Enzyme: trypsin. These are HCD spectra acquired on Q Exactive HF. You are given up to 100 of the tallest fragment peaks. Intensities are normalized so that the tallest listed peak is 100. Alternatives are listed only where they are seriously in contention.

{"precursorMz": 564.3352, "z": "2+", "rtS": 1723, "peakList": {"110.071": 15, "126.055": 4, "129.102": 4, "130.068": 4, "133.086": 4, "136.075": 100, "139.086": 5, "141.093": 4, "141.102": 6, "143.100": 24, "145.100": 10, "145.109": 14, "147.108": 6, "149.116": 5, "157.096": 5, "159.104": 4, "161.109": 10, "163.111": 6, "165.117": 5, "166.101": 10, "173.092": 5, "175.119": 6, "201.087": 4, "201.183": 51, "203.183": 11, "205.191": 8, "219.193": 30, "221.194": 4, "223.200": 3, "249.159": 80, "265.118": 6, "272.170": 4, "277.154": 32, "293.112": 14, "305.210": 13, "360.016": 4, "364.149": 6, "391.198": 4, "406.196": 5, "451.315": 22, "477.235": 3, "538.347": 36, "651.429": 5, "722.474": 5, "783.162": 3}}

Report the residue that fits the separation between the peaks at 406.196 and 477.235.
The two peaks differ by 71.039; this matches alanine (A), residue mass 71.037.

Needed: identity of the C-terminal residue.
K, lysine.

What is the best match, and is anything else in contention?
LYEAISK[iTRAQ8plex]
Estimated confidence: 0.98
Other contenders: none close

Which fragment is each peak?
y1	451.32
y2	538.35
y3	651.43
y4	722.47
b2	277.15
b3	406.20
b4	477.24
a2	249.16
internal EA-CO	173.09
internal EA	201.09
internal YE-CO	265.12
internal YE	293.11
internal YEA	364.15
imm(Y)	136.08
tag ion	305.21

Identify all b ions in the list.
b2, b3 and b4.